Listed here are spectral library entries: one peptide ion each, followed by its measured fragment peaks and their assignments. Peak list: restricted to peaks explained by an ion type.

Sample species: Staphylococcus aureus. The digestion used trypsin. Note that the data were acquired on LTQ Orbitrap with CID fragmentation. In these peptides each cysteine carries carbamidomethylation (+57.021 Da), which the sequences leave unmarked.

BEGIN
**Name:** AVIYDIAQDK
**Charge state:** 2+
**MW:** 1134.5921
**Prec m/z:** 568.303
Peak|MZ|Abund|Ion
1|171.11|5|b2+
2|262.14|7|y2+
3|284.20|19|b3+
4|372.19|2|y3-H2O+
5|390.20|13|y3+
6|419.27|4|a4+
7|447.26|9|b4+
8|461.24|19|y4+
9|483.25|78|y8++
10|532.78|2|y9++
11|533.29|2|y9++ iso1
12|559.30|5|prec-H2O++
13|559.79|13|prec-NH3++
14|562.29|4|b5+
15|574.32|8|y5+
16|647.38|2|a6+
17|675.37|17|b6+
18|689.35|38|y6+
19|746.41|18|b7+
20|852.41|97|y7+
21|874.47|11|b8+
22|948.47|3|y8-NH3+
23|965.49|100|y8+
24|989.50|5|b9+
END
Conf.: 99%

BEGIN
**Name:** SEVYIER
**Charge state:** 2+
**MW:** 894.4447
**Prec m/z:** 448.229
Peak|MZ|Abund|Ion
1|189.09|16|a2+
2|217.08|53|b2+
3|304.16|7|y2+
4|316.15|26|b3+
5|340.19|7|y5++
6|404.71|2|y6++
7|417.25|17|y3+
8|479.21|8|b4+
9|580.31|70|y4+
10|592.30|5|b5+
11|679.38|100|y5+
END
Conf.: 95%